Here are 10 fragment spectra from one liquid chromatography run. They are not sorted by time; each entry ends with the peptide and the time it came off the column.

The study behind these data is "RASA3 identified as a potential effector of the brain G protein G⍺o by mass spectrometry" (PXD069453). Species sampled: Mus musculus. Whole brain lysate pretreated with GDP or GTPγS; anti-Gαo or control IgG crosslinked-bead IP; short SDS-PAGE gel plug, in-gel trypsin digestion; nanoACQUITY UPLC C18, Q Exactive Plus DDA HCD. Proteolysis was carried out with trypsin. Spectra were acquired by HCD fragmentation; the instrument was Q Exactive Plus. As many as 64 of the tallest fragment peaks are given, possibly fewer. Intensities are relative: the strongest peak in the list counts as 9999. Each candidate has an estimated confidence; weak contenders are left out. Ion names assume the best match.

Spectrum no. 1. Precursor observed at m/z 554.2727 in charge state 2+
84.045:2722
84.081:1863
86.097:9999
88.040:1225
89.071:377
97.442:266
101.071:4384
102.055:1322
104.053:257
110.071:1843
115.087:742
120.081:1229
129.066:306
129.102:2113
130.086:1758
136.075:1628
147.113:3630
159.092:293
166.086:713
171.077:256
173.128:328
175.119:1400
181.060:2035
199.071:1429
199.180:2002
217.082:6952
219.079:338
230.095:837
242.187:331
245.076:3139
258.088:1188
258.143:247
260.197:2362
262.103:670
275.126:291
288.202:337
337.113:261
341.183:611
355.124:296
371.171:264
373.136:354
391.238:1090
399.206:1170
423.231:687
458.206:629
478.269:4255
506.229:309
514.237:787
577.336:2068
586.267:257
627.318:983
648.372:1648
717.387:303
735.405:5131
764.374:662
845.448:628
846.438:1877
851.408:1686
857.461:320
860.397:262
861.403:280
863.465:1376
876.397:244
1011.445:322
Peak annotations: {"y1+": 147.113, "y2+": 260.197, "y3+": 391.238, "y4+": 478.269, "y5+": 577.336, "y6+": 648.372, "y7+": 735.405, "y8+": 863.465, "b2+": 245.076, "b3+": 373.136, "y1-H2O+": 129.102, "y1-NH3+": 130.086, "y2-H2O+": 242.187, "y8-H2O+": 845.448, "y8-NH3+": 846.438, "y8-H2O++": 423.231, "b3-H2O+": 355.124, "a1+": 88.040, "a2+": 217.082, "int. SM": 219.079, "int. SAV": 258.143, "E-H2O immonium": 84.045, "K-NH3 immonium": 84.081, "L/I immonium": 86.097, "Q immonium": 101.071, "E immonium": 102.055, "M immonium": 104.053}
Hits:
* DEQSAVSMLK	0.99
Recorded at 75.6 min

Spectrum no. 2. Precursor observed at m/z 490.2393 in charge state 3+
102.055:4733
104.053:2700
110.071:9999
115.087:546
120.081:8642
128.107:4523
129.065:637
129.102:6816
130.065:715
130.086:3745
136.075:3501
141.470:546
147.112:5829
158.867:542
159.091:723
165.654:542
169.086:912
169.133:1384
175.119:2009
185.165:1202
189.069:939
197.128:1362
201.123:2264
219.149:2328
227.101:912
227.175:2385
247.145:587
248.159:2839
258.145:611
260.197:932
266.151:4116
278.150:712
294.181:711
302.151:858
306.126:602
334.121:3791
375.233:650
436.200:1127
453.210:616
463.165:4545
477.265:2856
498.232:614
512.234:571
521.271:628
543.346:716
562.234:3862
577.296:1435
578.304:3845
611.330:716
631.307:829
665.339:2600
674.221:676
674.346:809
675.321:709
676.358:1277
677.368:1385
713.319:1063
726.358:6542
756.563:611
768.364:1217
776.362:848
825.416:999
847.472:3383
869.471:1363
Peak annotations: {"y1+": 147.112, "y2+": 248.159, "y4+": 477.265, "y5+": 578.304, "y6+": 665.339, "b2+": 334.121, "b3+": 463.165, "b4+": 562.234, "b5+": 675.321, "y1-H2O+": 129.102, "y1-NH3+": 130.086, "b4-CH4SO+": 498.232, "a2+": 306.126, "E immonium": 102.055, "M immonium": 104.053, "W immonium": 159.091}
Hits:
* M[Oxidation]WEVLESTTQTK	0.98
Recorded at 95.9 min

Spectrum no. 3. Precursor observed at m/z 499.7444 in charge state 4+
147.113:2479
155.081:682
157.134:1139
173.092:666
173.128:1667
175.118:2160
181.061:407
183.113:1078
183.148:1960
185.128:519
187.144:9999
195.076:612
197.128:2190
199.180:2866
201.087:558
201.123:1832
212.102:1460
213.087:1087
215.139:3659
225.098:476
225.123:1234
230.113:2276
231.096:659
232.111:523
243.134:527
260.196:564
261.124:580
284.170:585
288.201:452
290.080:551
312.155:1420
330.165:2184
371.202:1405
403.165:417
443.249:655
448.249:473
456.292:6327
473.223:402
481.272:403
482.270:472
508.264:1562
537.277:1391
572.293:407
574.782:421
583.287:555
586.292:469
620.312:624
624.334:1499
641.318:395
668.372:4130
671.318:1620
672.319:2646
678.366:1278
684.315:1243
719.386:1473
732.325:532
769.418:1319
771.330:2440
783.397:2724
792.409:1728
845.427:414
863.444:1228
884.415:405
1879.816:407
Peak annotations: {"y1+": 147.113, "y2+": 284.170, "y3+": 371.202, "y4+": 508.264, "y6+": 678.366, "y7+": 792.409, "y8+": 863.444, "y11++": 583.287, "b2+": 201.123, "b3+": 330.165, "b4+": 443.249, "b5+": 572.293, "b6+": 732.325, "y8-H2O+": 845.427, "y11-NH3++": 574.782, "b2-H2O+": 183.113, "b3-H2O+": 312.155, "a2+": 173.128, "int. LEC[Carbamidomethyl]": 403.165, "int. TELE": 473.223}
Hits:
* VTELEC[Carbamidomethyl]VSSQANAVHSHK	0.99
Recorded at 65.8 min

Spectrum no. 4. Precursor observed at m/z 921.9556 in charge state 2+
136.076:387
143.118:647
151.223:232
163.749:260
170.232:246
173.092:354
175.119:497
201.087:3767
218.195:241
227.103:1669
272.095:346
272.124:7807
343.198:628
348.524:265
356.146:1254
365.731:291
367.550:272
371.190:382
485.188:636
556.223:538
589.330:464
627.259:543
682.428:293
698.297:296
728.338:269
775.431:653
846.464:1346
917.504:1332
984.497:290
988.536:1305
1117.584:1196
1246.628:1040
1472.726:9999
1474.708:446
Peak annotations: {"y1+": 175.119, "y5+": 589.330, "y7+": 775.431, "y8+": 846.464, "y9+": 917.504, "y10+": 988.536, "y11+": 1117.584, "y12+": 1246.628, "y14+": 1472.726, "b2+": 201.087, "b3+": 272.124, "b4+": 371.190, "a2+": 173.092, "a4+": 343.198, "int. PE": 227.103, "int. PEE": 356.146, "int. PEEE": 485.188, "int. PEEEA": 556.223, "int. PEEEAA": 627.259}
Hits:
* AEAVPEEEAAASVATLER	0.99
Recorded at 114.1 min

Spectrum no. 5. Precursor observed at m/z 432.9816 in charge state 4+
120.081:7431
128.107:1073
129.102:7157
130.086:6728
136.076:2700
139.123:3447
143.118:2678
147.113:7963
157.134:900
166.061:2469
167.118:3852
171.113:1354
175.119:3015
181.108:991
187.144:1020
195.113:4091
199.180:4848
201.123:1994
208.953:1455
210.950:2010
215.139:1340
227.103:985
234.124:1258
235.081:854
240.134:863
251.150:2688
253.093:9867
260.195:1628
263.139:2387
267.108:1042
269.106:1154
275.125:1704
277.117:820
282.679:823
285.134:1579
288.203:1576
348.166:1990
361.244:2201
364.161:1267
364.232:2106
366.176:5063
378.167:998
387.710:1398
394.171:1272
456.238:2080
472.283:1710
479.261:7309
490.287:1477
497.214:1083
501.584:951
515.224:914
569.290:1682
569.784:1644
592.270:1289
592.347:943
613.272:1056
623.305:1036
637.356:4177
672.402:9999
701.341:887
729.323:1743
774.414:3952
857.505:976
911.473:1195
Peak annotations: {"y1+": 147.113, "y2+": 260.195, "y3+": 361.244, "y4+": 490.287, "y5+": 637.356, "y6+": 774.414, "y6++": 387.710, "y7+": 911.473, "y7++": 456.238, "y9++": 569.290, "y12+++": 501.584, "b3+": 364.232, "b4+": 479.261, "b4++": 240.134, "b5+": 592.347, "y1-H2O+": 129.102, "y1-NH3+": 130.086, "a2+": 199.180, "int. PEH": 364.161, "int. IHD": 366.176, "int. FET": 378.167, "int. HFET": 515.224, "F immonium": 120.081}
Hits:
* LIHDLPEHHFETLK	0.99
Recorded at 77.7 min

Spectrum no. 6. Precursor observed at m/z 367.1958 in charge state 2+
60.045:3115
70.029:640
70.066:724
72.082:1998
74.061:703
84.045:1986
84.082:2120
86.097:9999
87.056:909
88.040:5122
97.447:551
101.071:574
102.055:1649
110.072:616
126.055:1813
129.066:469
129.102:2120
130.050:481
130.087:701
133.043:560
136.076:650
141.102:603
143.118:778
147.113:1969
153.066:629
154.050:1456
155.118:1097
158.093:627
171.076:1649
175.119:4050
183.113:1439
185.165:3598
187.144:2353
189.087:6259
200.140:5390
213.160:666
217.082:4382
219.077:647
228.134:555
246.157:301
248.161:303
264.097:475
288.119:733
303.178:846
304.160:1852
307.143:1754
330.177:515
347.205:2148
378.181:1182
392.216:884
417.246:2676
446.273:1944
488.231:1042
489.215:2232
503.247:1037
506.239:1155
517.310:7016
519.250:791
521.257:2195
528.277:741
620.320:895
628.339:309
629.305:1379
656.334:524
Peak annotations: {"y1+": 175.119, "y2+": 246.157, "y3+": 347.205, "y4+": 446.273, "y5+": 517.310, "b2+": 217.082, "b3+": 288.119, "b5+": 488.231, "y1-NH3+": 158.093, "y3-NH3+": 330.177, "y6-H2O+": 628.339, "a1+": 60.045, "a2+": 189.087, "V immonium": 72.082, "T immonium": 74.061, "E-H2O immonium": 84.045, "E immonium": 102.055}
Hits:
* SEAVTAR	0.99
Recorded at 21.0 min

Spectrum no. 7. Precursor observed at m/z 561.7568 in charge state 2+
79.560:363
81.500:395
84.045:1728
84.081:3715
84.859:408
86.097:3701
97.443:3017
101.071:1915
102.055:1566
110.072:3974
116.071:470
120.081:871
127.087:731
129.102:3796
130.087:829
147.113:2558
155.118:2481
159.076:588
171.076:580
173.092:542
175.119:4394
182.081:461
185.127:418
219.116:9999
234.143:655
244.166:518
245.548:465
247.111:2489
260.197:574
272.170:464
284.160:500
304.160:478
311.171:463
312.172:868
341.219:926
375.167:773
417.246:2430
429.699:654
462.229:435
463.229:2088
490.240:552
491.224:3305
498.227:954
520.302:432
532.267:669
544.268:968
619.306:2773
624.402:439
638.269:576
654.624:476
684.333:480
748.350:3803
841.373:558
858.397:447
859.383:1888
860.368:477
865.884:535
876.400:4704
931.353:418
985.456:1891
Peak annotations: {"y1+": 175.119, "y2+": 304.160, "y3+": 417.246, "y4+": 532.267, "y5+": 619.306, "y6+": 748.350, "y7+": 876.400, "b2+": 247.111, "b3+": 375.167, "y7-H2O+": 858.397, "y7-NH3+": 859.383, "y7-H2O++": 429.699, "b3-CH4SO+": 311.171, "b8-NH3+": 931.353, "a2+": 219.116, "E-H2O immonium": 84.045, "L/I immonium": 86.097, "Q immonium": 101.071, "E immonium": 102.055}
Hits:
* M[Oxidation]VQESDLER	0.99
Recorded at 43.4 min

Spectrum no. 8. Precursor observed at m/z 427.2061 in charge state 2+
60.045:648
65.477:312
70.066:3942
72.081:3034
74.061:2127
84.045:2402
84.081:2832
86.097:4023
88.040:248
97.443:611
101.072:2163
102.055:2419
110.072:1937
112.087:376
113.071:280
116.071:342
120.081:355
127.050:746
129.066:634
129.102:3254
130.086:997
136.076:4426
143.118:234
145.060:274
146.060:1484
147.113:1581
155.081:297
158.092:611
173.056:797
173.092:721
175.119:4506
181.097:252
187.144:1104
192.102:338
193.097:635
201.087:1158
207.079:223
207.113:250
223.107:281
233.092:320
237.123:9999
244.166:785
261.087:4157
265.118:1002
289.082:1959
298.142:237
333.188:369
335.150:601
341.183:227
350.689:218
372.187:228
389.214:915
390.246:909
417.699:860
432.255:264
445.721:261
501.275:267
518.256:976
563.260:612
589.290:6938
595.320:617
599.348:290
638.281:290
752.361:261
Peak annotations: {"y1+": 175.119, "y3+": 389.214, "y4+": 518.256, "y5+": 589.290, "y6+": 752.361, "b2+": 265.118, "y1-NH3+": 158.092, "y3-NH3+": 372.187, "a1+": 74.061, "a2+": 237.123, "int. AE-CO": 173.092, "int. AE": 201.087, "V immonium": 72.081, "E-H2O immonium": 84.045, "D immonium": 88.040, "E immonium": 102.055, "R-NH3 immonium": 112.087, "Y immonium": 136.076}
Hits:
* TYAEVDR	0.99
Recorded at 35.1 min

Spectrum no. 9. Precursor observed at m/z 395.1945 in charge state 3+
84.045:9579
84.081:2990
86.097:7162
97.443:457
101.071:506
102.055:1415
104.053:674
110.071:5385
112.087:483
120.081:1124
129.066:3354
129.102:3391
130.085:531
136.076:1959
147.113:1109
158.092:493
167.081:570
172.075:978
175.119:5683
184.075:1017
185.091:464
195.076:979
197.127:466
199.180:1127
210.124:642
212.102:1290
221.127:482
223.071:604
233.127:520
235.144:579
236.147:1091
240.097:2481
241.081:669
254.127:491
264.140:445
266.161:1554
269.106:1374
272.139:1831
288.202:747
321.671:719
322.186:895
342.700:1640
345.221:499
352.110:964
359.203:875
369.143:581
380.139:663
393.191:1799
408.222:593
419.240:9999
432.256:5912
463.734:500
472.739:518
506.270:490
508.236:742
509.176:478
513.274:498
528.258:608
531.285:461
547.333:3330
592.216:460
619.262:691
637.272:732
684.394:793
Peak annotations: {"y1+": 175.119, "y2+": 322.186, "y3+": 419.240, "y3++": 210.124, "y4+": 547.333, "y5+": 684.394, "y5++": 342.700, "y6++": 408.222, "y7++": 472.739, "b2+": 240.097, "b3+": 369.143, "y1-NH3+": 158.092, "y7-H2O++": 463.734, "y8-NH3++": 528.258, "b2-NH3+": 223.071, "b3-NH3+": 352.110, "a1+": 84.045, "a2+": 212.102, "int. HK": 266.161, "int. MH": 269.106, "K-NH3 immonium": 84.081, "Q immonium": 101.071, "E immonium": 102.055, "M immonium": 104.053, "H immonium": 110.071, "R-NH3 immonium": 112.087, "F immonium": 120.081}
Hits:
* [Gln->pyro-Glu]-QQEMHKPFR	0.99
Recorded at 46.1 min

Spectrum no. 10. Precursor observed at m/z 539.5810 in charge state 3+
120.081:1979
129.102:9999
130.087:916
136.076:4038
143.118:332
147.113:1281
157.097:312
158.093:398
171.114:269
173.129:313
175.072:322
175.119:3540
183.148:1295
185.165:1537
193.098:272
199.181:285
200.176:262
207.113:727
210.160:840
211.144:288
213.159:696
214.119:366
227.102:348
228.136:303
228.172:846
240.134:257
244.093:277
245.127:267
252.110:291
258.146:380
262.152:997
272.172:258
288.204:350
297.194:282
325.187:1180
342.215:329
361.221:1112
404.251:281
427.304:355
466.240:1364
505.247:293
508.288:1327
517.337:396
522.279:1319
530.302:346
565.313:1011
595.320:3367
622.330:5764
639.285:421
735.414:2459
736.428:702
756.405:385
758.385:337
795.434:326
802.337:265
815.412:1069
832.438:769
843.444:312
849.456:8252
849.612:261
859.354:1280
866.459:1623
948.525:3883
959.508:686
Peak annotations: {"y1+": 175.119, "y2+": 262.152, "y3+": 361.221, "y4+": 508.288, "y5+": 595.320, "y6+": 758.385, "y7+": 815.412, "b7+": 802.337, "b8+": 859.354, "y1-NH3+": 158.093, "y2-NH3+": 245.127, "a2+": 175.072, "F immonium": 120.081, "Y immonium": 136.076}
Hits:
* DSEREGQGYSFVSR	0.99
Recorded at 62.3 min